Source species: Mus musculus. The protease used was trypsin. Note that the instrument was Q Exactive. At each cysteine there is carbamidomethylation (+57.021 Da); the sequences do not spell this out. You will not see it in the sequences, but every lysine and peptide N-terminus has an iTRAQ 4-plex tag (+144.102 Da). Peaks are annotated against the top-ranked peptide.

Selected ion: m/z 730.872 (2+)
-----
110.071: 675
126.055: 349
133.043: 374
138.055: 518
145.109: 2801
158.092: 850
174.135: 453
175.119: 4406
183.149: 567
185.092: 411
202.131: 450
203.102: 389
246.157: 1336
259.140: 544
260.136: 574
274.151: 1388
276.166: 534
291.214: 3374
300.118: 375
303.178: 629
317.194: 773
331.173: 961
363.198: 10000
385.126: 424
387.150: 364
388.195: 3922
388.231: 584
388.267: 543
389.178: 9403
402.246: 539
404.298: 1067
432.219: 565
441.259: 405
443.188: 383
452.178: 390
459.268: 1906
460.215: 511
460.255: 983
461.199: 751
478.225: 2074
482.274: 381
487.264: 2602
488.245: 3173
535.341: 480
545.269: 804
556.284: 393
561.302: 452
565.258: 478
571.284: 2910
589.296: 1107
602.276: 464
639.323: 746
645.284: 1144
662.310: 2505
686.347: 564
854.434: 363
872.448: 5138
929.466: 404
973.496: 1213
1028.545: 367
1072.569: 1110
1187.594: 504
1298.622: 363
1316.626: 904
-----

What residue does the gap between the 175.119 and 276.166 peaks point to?
Peak-to-peak difference 101.047; matches threonine (T), residue mass 101.048.

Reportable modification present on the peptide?
No, none to report.

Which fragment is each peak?
m/z 363.198: y3
m/z 389.178: b2
m/z 872.448: y8
m/z 175.119: y1
m/z 488.245: b3
m/z 571.284: b4-H2O
m/z 145.109: cleaved tag
m/z 662.310: y6
m/z 478.225: y4
m/z 274.151: b1
m/z 246.157: a1
m/z 973.496: y9
m/z 645.284: y6-NH3
m/z 1072.569: y10
m/z 589.296: b4
m/z 460.255: a3
m/z 158.092: y1-NH3
m/z 461.199: y4-NH3
m/z 686.347: b5
m/z 259.140: y2-NH3
m/z 276.166: y2
m/z 460.215: y4-H2O
m/z 1187.594: y11
m/z 565.258: y5
m/z 561.302: a4
m/z 185.092: int PS
m/z 300.118: int PSD
m/z 387.150: int PSDS
m/z 854.434: y8-H2O

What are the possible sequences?
EDVTPIPSDSTR (near certain, 99%)

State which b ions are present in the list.
b1, b2, b3, b4 and b5.

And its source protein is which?
Small ribosomal subunit protein uS11 (Rps14, P62264), residues 130 to 141.

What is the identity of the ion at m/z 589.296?
You are looking at b4 at m/z 589.296, which corresponds to the first 4 residues (EDVT), charge 1+.

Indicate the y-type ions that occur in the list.
y1, y2, y3, y4, y5, y6, y8, y9, y10 and y11.